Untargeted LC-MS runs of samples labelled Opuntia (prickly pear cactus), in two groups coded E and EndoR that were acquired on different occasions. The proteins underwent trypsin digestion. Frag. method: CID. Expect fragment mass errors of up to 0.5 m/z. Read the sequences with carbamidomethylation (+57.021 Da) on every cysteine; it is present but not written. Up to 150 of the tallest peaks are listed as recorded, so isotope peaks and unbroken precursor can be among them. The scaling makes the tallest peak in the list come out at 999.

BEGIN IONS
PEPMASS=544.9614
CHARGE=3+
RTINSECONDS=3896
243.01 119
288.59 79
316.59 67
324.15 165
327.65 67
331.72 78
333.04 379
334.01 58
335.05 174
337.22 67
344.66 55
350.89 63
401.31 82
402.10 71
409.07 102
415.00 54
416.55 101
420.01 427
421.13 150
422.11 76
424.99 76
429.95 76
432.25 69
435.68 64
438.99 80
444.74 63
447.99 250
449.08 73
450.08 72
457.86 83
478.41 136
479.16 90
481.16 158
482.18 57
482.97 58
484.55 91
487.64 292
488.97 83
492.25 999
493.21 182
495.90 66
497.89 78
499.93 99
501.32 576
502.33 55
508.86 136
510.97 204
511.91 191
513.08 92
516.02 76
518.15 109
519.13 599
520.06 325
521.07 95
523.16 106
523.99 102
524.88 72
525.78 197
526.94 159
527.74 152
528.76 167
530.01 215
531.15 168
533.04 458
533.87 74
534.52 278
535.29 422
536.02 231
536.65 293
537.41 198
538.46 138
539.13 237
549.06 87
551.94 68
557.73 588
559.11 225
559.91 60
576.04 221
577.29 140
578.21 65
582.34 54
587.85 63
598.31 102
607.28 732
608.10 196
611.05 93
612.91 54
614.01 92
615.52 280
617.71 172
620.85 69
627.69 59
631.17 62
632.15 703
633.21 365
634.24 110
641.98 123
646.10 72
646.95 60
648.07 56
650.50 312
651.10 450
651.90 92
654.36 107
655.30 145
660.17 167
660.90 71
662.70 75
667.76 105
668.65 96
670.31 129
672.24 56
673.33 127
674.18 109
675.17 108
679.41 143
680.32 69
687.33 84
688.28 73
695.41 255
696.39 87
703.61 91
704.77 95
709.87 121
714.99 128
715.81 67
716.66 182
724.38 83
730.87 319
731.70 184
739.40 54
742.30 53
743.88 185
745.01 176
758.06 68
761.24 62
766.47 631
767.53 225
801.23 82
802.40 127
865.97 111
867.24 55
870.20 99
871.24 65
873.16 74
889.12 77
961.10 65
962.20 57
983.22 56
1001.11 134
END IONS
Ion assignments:
333.04,y(3) +GEK
420.01,y(4) +S
519.13,y(5) +V
632.15,y(6) +L
481.16,y(9)^2+ +ESL
243.01,b(2) +LE
559.11,b(5) +SQT
672.24,b(6) +L
801.23,b(7) +E
401.31,b(7)^2+
501.32,b(9)^2+ +SL
557.73,b(10)^2+ +L
607.28,b(11)^2+ +V
651.10,b(12)^2+ +S
679.41,b(13)^2+ +G
743.88,b(14)^2+ +E
492.25,b(9)-18^2+
421.13,y(4) isotope
633.21,y(6) isotope
Proposed peptide: LESQTLESLLVSGEK
Estimated confidence: 0.99
Calculated mass: 1631.8618 Da; Explained intensity: 30%; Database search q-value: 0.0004